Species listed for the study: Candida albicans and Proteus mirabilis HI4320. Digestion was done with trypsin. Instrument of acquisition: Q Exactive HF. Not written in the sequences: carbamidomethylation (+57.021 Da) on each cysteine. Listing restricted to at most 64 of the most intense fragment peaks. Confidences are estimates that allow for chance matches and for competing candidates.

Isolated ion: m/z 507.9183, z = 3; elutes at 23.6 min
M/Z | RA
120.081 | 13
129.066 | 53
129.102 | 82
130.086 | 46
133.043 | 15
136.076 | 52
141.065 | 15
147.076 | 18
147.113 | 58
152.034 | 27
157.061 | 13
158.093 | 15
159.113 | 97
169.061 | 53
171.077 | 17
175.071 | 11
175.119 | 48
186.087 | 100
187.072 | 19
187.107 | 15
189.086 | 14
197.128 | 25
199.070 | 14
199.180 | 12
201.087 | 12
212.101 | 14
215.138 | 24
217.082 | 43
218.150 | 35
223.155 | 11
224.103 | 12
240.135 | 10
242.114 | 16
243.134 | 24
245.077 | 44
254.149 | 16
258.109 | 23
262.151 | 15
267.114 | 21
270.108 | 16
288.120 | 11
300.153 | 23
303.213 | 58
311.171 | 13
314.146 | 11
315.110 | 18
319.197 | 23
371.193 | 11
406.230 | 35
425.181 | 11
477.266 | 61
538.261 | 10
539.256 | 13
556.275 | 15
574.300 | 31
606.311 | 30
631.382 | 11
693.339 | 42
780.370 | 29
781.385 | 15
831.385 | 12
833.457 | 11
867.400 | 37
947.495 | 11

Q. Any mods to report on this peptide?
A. The answer is no.

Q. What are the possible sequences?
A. GQIEGAVSSSEASTAK 99%

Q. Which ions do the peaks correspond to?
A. 129.102 y1-H2O; 130.086 y1-NH3; 147.113 y1; 158.093 a2; 169.061 b2-NH3; 186.087 b2; 218.150 y2; 258.109 internal EGA; 270.108 internal SEA-H2O; 288.120 internal SEA; 300.153 internal IEG; 319.197 y3; 371.193 internal QIE; 406.230 y4; 477.266 y5; 538.261 b6-H2O; 556.275 b6; 606.311 y6; 693.339 y7; 780.370 y8; 867.400 y9

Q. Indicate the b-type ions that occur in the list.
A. b2 and b6.